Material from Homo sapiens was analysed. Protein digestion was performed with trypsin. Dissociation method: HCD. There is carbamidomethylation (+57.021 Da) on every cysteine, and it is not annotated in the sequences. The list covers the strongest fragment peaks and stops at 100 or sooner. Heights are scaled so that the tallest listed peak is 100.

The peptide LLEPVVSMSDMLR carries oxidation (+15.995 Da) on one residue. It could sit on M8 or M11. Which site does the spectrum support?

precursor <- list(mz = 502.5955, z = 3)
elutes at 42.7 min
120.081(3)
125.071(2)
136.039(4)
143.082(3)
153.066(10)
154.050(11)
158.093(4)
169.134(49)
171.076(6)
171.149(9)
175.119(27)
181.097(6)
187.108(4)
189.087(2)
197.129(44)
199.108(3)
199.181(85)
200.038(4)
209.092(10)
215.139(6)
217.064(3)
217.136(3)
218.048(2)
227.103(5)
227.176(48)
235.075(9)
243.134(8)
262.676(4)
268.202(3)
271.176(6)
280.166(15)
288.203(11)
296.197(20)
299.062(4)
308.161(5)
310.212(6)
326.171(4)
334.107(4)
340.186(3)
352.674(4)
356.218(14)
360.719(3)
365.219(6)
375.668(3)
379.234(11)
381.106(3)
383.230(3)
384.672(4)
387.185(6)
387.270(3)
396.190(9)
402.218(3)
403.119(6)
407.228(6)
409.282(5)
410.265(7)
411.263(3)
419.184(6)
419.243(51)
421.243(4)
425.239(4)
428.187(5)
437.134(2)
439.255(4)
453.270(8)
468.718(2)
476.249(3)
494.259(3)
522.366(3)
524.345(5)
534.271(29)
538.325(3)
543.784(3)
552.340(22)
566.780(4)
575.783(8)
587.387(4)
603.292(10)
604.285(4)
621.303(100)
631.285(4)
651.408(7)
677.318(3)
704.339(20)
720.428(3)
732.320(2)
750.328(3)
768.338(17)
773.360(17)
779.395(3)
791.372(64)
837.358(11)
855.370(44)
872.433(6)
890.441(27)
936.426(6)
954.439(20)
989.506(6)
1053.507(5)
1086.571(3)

Ion evidence (y3 at 419.243, y4 at 534.271 and y5 at 621.303) fits M8, not M11. Localized to M8: LLEPVVSM(ox)SDMLR.

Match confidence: very high
Ions assigned: 158.093 (y1-NH3) | 169.134 (internal PV-CO) | 175.119 (y1) | 187.108 (internal VS) | 197.129 (internal PV) | 199.108 (internal EP-CO) | 199.181 (a2) | 209.092 (internal EP-H2O) | 215.139 (internal LE-CO) | 217.064 (internal SM(ox)-H2O) | 227.103 (internal EP) | 227.176 (b2) | 235.075 (internal SM(ox)) | 243.134 (internal LE) | 271.176 (y2-NH3) | 288.203 (y2) | 296.197 (internal PVV) | 308.161 (internal EPV-H2O) | 326.171 (internal EPV) | 334.107 (internal SDM) | 340.186 (internal LEP) | 352.674 (y6-CH4SO++) | 356.218 (b3) | 375.668 (y6-H2O++) | 383.230 (internal PVVS) | 384.672 (y6++) | 396.190 (y7-CH4SO++) | 402.218 (y3-NH3) | 419.184 (y7-H2O++) | 419.243 (y3) | 425.239 (internal EPVV) | 428.187 (y7++) | 437.134 (internal SM(ox)SD) | 439.255 (internal LEPV) | 453.270 (b4) | 468.718 (y8-H2O++) | 524.345 (a5) | 534.271 (y4) | 543.784 (y10-CH4SO++) | 552.340 (b5) | 566.780 (y10-H2O++) | 575.783 (y10++) | 603.292 (y5-H2O) | 621.303 (y5) | 651.408 (b6) | 704.339 (y6-CH4SO) | 720.428 (b7-H2O) | 750.328 (y6-H2O) | 768.338 (y6) | 791.372 (y7-CH4SO) | 837.358 (y7-H2O) | 855.370 (y7) | 890.441 (y8-CH4SO) | 936.426 (y8-H2O) | 954.439 (y8) | 989.506 (y9-CH4SO) | 1053.507 (y9)